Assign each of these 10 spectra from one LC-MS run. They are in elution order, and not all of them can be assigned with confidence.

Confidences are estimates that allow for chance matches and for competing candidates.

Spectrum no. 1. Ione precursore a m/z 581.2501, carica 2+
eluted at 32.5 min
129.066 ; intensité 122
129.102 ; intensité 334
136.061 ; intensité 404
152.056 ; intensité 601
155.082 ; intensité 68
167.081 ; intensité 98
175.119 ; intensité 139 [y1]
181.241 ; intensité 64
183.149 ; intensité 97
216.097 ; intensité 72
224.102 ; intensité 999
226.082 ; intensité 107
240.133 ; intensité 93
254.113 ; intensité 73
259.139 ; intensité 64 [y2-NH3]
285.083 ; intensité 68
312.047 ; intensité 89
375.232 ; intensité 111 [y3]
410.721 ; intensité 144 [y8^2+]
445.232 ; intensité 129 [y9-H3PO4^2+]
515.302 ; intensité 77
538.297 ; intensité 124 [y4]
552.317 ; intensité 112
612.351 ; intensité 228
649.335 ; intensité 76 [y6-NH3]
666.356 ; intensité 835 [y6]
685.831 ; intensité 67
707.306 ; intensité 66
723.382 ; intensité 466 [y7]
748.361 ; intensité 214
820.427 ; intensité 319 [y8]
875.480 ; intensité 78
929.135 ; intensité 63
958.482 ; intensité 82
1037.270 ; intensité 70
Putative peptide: SSS(ph)PGGAYVTR (prob. 0.90); SS(ph)SPGGAYVTR (prob. 0.05)
Modified residues: phosphorylation on S3
Chemical formula: C45H73N14O20P
Bond coverage: 6 of 10
Measured neutral mass: 1160.486 Da
Peptide ends: one end was not made by the enzyme

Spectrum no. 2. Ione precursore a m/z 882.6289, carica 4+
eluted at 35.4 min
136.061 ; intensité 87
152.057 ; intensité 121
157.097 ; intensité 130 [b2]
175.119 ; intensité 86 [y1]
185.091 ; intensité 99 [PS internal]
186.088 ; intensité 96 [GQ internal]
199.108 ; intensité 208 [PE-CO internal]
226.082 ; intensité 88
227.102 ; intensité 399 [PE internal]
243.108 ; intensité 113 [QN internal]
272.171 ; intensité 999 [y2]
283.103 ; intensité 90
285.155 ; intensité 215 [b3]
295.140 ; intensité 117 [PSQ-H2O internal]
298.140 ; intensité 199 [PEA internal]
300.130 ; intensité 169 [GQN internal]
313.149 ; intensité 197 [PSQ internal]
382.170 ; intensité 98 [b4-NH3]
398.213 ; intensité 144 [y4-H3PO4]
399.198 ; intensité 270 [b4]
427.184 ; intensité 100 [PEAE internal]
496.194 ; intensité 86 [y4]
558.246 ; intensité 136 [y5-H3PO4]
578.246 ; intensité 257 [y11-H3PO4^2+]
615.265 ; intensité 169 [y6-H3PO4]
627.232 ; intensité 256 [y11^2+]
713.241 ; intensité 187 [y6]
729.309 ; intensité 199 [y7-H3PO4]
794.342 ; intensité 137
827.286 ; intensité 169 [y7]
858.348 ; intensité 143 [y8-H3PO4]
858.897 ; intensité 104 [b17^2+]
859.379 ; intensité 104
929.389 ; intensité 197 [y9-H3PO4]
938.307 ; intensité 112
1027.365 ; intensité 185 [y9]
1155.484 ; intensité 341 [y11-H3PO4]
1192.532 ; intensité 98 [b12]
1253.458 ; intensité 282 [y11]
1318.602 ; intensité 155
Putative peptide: VGQNPDTASQGHPEVQAPSQTGSPEAENGC(cam)GS(ph)PR via the M+1 peak (prob. 0.90)
Modified residues: carbamidomethylation on C30 and phosphorylation on S32
Chemical formula: C138H217N46O59PS
Bond coverage: 12 of 33
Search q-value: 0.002
Measured neutral mass: 3526.486 Da (M+1 peak)

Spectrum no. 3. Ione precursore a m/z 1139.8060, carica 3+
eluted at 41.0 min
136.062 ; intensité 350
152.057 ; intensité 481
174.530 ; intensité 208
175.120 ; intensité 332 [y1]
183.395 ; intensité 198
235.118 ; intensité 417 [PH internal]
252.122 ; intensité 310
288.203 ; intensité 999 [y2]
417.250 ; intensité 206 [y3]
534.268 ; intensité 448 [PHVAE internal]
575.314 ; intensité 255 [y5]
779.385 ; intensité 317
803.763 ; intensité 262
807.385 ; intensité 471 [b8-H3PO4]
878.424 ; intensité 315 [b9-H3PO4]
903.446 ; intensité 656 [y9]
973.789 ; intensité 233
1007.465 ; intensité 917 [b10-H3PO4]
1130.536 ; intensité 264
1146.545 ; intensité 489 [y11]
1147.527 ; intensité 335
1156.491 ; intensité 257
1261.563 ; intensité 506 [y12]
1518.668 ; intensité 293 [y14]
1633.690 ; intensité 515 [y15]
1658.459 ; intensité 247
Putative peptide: TAMST(ph)PHVAEPAENEHDEQDENGAEASAELR via the M+2 peak (prob. 0.40); TAMS(ph)TPHVAEPAENEHDEQDENGAEASAELR via the M+2 peak (prob. 0.30); T(ph)AMSTPHVAEPAENEHDEQDENGAEASAELR via the M+2 peak (prob. 0.15)
Measured neutral mass: 3416.396 Da (M+2 peak)

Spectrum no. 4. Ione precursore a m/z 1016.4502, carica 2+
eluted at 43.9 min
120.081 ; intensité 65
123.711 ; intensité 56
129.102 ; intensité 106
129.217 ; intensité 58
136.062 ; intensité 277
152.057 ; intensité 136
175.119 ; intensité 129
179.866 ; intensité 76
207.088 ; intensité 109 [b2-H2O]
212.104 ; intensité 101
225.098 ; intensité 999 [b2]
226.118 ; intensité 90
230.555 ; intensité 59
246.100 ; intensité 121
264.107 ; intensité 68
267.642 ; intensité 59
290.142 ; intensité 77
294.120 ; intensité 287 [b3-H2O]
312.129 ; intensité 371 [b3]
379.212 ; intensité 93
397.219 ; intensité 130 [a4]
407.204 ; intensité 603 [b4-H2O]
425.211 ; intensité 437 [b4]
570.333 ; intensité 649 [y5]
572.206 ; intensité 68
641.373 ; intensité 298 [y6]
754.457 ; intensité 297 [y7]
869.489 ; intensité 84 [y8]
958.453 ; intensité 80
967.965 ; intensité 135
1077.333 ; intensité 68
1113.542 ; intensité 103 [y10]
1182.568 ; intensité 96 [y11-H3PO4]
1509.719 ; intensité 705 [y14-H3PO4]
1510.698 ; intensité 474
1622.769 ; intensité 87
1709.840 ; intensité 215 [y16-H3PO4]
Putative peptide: HSSLPTES(ph)DEDIAPAQRV (prob. 0.85); HSSLPT(ph)ESDEDIAPAQRV (prob. 0.10)
Modified residues: phosphorylation on S8
Chemical formula: C81H131N24O35P
Bond coverage: 8 of 17
Measured neutral mass: 2030.886 Da
Peptide ends: one end was not made by the enzyme

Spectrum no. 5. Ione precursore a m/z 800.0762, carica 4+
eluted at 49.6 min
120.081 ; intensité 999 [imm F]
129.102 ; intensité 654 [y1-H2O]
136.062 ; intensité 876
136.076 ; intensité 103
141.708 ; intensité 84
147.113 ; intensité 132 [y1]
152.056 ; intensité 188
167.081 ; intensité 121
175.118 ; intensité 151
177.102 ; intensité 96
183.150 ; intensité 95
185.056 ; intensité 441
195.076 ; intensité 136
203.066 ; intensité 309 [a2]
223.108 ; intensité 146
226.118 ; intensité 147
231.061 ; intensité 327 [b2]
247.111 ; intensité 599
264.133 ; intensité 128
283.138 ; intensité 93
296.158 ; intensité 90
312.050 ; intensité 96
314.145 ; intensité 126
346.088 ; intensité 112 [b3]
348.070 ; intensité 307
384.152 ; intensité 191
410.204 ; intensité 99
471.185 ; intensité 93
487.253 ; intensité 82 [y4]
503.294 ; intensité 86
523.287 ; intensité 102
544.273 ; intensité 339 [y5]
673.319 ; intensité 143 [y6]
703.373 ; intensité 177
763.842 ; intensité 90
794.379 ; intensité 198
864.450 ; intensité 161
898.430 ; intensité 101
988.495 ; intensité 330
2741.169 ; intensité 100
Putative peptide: DDDAS(ph)DKVFEDNSNEKLFDEEEGPNEK via the M+2 peak (prob. 0.35); DDDASDKVFEDNS(ph)NEKLFDEEEGPNEK via the M+2 peak (prob. 0.25)
Measured neutral mass: 3196.276 Da (M+2 peak)

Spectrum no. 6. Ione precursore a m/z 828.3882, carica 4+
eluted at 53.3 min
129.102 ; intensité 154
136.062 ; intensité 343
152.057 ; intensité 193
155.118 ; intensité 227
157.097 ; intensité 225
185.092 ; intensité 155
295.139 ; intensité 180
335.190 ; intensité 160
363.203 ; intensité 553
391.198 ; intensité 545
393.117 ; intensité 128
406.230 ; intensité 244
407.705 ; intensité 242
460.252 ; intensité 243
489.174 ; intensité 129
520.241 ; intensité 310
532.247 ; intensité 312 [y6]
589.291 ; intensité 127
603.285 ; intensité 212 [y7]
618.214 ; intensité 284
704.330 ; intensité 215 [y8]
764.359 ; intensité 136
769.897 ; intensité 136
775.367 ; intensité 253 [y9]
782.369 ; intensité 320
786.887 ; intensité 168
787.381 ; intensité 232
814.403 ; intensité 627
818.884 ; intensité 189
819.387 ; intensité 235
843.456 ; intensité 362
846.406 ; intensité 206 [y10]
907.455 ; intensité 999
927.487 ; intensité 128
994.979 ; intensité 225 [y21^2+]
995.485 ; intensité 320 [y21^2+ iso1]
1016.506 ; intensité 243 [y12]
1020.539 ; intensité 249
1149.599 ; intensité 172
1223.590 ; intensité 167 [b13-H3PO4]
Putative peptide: KGDGVLDS(ph)PDSGLPPSPSPSHWGLAATAGGGGER via the M+1 peak (prob. 0.55); KGDGVLDSPDS(ph)GLPPSPSPSHWGLAATAGGGGER via the M+1 peak (prob. 0.05)
Measured neutral mass: 3309.524 Da (M+1 peak)

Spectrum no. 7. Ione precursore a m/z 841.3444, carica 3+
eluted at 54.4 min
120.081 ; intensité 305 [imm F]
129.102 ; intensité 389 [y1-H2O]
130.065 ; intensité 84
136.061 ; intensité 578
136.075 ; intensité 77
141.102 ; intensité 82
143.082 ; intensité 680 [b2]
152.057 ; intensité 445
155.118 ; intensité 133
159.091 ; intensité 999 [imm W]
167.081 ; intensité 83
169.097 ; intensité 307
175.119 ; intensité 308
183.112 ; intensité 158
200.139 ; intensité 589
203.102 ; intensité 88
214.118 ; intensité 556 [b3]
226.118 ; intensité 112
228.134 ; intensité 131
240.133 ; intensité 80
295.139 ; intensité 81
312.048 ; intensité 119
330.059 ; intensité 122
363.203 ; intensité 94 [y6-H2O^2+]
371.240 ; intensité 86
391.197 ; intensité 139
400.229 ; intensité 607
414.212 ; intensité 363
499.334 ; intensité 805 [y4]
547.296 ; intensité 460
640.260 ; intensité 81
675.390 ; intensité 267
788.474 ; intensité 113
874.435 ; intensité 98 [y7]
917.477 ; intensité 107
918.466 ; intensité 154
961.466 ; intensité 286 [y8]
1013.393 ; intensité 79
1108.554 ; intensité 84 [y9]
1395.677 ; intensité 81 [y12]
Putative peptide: AAAAGDSDS(ph)WDADTFSMEDPVRK (prob. 0.30); AAAAGDS(ph)DSWDADTFSMEDPVRK (prob. 0.30); AAAAGDSDSWDADT(ph)FSMEDPVRK (prob. 0.25)
Measured neutral mass: 2521.011 Da

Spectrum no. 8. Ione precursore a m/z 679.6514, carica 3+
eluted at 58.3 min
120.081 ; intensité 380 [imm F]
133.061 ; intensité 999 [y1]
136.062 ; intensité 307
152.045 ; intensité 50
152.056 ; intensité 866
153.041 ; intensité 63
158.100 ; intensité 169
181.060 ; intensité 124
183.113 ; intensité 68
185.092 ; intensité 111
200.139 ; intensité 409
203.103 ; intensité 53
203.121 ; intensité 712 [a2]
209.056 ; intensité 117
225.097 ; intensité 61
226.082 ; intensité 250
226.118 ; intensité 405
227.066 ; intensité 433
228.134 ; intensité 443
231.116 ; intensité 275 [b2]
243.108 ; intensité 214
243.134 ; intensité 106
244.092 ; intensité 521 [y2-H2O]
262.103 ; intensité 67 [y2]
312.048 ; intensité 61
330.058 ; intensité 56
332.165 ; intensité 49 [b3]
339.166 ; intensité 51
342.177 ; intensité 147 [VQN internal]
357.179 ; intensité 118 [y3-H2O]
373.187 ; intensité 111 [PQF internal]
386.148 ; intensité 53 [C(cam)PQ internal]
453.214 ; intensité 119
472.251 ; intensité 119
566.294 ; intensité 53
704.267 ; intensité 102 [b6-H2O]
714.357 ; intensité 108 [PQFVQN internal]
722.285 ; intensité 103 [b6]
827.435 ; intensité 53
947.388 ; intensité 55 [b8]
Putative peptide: MVTTEC(cam)PQFVQNINIEN (prob. 0.85)
Modified residues: carbamidomethylation on C6
Chemical formula: C86H137N23O30S2
Bond coverage: 6 of 16
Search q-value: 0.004
Measured neutral mass: 2035.932 Da
Peptide ends: one end was not made by the enzyme

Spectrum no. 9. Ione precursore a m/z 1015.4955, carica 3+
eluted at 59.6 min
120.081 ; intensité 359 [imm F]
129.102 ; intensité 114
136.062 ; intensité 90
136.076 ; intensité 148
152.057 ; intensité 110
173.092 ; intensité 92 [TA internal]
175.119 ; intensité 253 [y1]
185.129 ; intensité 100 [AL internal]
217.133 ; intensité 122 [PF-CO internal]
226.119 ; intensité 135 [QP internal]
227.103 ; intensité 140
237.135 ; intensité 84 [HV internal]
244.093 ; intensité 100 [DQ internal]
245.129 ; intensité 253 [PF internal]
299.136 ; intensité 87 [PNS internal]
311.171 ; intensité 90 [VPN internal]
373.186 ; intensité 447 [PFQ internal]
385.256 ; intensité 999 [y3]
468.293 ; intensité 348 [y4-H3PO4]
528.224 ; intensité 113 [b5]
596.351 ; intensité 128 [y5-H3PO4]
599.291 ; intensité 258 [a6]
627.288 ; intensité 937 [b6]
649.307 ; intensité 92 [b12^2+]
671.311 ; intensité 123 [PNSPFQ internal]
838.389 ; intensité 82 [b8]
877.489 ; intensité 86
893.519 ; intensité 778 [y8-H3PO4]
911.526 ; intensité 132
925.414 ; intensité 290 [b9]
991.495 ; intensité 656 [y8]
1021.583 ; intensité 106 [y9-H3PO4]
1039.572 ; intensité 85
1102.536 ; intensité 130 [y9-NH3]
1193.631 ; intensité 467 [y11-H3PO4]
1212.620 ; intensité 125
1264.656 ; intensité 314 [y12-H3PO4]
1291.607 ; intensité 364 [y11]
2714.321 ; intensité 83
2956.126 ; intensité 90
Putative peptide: FGGEHVPNSPFQVTALAGDQPTVQT(ph)PLR via the M+1 peak (prob. 0.90)
Modified residues: phosphorylation on T25
Chemical formula: C132H204N37O44P
Bond coverage: 9 of 27
Measured neutral mass: 3043.465 Da (M+1 peak)

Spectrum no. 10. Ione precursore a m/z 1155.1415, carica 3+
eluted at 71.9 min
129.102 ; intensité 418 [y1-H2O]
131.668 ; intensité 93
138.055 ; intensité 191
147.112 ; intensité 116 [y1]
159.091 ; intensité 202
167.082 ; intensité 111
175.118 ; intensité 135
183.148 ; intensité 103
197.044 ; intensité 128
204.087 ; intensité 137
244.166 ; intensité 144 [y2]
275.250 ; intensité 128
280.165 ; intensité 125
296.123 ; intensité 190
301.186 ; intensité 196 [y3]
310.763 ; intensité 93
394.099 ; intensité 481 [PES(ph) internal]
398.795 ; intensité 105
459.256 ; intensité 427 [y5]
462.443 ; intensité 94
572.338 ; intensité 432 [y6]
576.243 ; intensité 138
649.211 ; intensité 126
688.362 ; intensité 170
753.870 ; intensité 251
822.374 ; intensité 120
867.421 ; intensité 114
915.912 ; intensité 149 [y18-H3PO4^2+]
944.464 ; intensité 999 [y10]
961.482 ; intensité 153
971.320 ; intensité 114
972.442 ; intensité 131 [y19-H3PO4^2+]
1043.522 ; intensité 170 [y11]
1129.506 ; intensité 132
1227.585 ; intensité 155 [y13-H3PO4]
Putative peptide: DC(cam)TGC(cam)QQEEVDVLPES(ph)PLS(ph)DVGAEDIGTGPK via the M+1 peak (prob. 0.90)
Modified residues: carbamidomethylation on C2, carbamidomethylation on C5, phosphorylation on S16 and phosphorylation on S19
Chemical formula: C135H218N36O62P2S2
Bond coverage: 7 of 30
Measured neutral mass: 3462.403 Da (M+1 peak)

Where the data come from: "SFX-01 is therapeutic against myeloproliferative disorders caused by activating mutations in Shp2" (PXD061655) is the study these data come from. Species sampled: Mus musculus. The study tests whether the sulforaphane complex SFX-01 inhibits hyperactive Shp2 in a Ptpn11 D61G mouse model of Noonan syndrome. For phosphoproteomics, CD11b+ myeloid bone marrow cells from wild-type or Ptpn11 D61G heterozygous mice were treated with PBS or 10 µM SFX-01 for 2 h, and their phosphopeptides were profiled. The sample: material: CD11b+ myeloid bone marrow cells; genotype: Ptpn11 D61G heterozygous; time: 2 h; medium: serum-free medium; extract: TiO2-enriched phosphopeptides. The proteins underwent trypsin digestion. The instrument used was Q Exactive.